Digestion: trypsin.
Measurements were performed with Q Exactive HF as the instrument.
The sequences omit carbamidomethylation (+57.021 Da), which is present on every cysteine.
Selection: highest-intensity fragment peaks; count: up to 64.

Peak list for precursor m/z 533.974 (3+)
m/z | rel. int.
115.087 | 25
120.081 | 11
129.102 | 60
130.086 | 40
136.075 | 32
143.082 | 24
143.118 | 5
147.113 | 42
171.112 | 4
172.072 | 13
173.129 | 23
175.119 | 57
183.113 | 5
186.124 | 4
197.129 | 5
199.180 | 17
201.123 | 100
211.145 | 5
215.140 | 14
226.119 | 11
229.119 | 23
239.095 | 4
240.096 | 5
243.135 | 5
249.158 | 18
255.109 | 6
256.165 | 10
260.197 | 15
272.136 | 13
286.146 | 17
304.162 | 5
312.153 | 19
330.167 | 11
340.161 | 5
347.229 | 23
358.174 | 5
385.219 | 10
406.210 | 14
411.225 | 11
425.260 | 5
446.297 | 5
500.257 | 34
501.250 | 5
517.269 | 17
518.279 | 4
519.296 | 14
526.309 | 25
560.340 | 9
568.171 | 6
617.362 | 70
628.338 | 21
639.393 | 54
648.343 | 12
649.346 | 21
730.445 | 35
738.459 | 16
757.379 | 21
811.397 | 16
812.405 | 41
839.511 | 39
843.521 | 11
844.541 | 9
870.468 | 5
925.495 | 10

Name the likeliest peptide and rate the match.
DRLDKELIGNVSLK
Confidence in the match: high

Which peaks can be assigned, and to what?
- 129.102: y1-H2O
- 130.086: y1-NH3
- 147.113: y1
- 215.140: y4-NH3^2
- 255.109: b2-NH3
- 260.197: y2
- 272.136: b2
- 347.229: y3
- 358.174: int GNVS
- 385.219: b3
- 446.297: y4
- 560.340: y5
- 617.362: y6
- 628.338: b5
- 730.445: y7
- 757.379: b6
- 870.468: b7

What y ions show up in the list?
y1, y2, y3, y4, y5, y6 and y7.

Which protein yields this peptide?
Translational GTPase TypA (typA, A0ACD4B2Q7, Microbacterium maritypicum), residues 360 to 373.